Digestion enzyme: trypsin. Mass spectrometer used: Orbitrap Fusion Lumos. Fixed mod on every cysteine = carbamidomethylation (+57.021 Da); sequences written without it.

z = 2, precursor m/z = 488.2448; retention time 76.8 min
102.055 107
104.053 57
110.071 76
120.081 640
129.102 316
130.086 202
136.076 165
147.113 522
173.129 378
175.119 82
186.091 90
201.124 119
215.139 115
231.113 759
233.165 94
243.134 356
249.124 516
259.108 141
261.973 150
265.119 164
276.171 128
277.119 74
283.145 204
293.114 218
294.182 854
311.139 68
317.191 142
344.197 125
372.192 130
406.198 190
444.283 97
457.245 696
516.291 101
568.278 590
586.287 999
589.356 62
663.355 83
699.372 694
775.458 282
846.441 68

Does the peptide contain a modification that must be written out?
No, none to report.

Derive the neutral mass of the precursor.
M = (m/z − 1.00728) × 2 = 974.475 Da.

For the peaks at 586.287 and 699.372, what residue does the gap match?
Gap 113.085: leucine or isoleucine (L/I), residue mass 113.084.

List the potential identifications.
EFIEYFK 99%

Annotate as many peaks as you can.
y1 (147.113) | y2 (294.182) | y3 (457.245) | y4 (586.287) | y5 (699.372) | y6 (846.441) | b2 (277.119) | y1-H2O (129.102) | y1-NH3 (130.086) | y2-H2O (276.171) | y4-H2O (568.278) | b2-H2O (259.108) | b3-H2O (372.192) | a1 (102.055) | a2 (249.124) | int IE-CO (215.139) | int IE (243.134) | int EY-CO (265.119) | int YF-CO (283.145) | int EY (293.114) | int YF (311.139) | int IEY (406.198) | immonium F (120.081) | immonium Y (136.076)

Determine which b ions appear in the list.
b2.

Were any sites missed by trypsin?
No site was missed.